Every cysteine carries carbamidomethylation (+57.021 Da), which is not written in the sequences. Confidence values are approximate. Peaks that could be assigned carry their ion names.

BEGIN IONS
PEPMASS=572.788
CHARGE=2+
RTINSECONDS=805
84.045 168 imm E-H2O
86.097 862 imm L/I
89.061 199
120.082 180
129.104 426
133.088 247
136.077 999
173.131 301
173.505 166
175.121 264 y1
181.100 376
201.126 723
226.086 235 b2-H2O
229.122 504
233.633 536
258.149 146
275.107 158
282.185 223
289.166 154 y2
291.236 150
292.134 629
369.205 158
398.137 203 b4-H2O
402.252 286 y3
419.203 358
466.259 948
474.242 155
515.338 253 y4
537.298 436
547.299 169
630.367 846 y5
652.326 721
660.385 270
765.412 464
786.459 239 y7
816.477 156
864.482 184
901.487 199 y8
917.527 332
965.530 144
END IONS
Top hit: ENDGVDIINR
Match confidence: 0.99
Modifications: none
Elemental formula: C46H77N15O19
Calculated monoisotopic mass: 1143.5520 Da
Explained intensity: 26%
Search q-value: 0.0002
Species: Saccharomyces cerevisiae
Order taken from the database: E1-N2, G4-V5

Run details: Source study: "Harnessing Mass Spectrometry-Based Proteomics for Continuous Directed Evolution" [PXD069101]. The sample material stems from Saccharomyces cerevisiae. Sample details: method: nano C18 LC, Orbitrap Fusion DDA, label-free. Digestion of the proteins employed trypsin. The method of fragmentation was HCD.